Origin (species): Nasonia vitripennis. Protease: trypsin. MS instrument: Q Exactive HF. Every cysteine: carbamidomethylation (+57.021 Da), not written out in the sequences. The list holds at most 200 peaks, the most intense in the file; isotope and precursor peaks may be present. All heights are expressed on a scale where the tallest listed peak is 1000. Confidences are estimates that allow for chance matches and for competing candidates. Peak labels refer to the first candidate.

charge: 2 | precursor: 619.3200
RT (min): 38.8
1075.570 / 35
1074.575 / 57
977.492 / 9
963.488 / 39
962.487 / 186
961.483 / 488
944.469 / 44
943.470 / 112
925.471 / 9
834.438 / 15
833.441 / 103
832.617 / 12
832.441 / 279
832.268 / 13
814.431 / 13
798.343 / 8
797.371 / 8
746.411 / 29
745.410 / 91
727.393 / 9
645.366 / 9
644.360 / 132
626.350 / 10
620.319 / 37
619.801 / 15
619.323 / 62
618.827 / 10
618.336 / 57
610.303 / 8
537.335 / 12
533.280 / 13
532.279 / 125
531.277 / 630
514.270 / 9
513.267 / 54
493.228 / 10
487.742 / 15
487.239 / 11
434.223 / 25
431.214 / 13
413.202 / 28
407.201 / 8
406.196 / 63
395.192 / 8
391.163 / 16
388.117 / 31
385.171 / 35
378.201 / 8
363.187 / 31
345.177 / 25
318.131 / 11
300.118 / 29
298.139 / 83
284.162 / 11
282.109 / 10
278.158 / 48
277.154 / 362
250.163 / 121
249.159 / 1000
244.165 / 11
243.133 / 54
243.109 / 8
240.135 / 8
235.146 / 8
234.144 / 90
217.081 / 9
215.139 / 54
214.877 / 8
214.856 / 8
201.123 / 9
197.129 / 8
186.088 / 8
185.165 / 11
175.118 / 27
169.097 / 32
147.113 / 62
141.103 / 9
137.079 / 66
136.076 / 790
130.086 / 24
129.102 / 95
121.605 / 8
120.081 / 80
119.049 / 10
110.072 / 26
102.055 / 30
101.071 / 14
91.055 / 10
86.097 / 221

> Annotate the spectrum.
249.159 a2+, 136.076 imm Y, 531.277 y5+, 961.483 y9+, 277.154 b2+, 832.441 y8+, 86.097 imm L/I, 962.487 y9+ M+1, 644.360 y6+, 532.279 y5+ M+1, 250.163 a2+ M+1, 943.470 y9-H2O+, 833.441 y8+ M+1, 129.102 y1-H2O+, 745.410 y7+, 234.144 y2+, 298.139 int(PAE), 137.079 imm Y M+1, 406.196 b3+, 147.113 y1+, 1074.575 y10+, 215.139 int(TL), 243.133 int(LE), 513.267 y5-H2O+, 278.158 b2+ M+1, 944.469 y9-H2O+ M+1, 963.488 y9+ M+2, 385.171 int(PAES), 1075.570 y10+ M+1, 169.097 int(PA), 363.187 y3+, 102.055 imm E, 300.118 int(EST-H2O), 746.411 y7+ M+1, 345.177 y3-H2O+, 434.223 y4+, 130.086 y1-NH3+, 834.438 y8+ M+2, 431.214 int(LEST), 533.280 y5+ M+2, 814.431 y8-H2O+, 318.131 int(EST), 493.228 b4+, 626.350 y6-H2O+, 645.366 y6+ M+1, 727.393 y7-H2O+, 217.081 int(ES), 514.270 y5-H2O+ M+1, 141.103 int(PA-CO), 378.201 a3+, 235.146 y2+ M+1, 407.201 b3+ M+1, 197.129 int(TL-H2O)

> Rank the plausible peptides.
YLESTLPAESK
Confidence: confident, 99%

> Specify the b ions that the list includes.
b2, b3 and b4.

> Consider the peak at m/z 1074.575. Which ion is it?
The signal at m/z 1074.575 corresponds to y10+, namely the last 10 residues (LESTLPAESK), charge 1+.

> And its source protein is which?
MADF domain-containing protein (100123663, A0A7M7GGQ4), residues 220 to 230.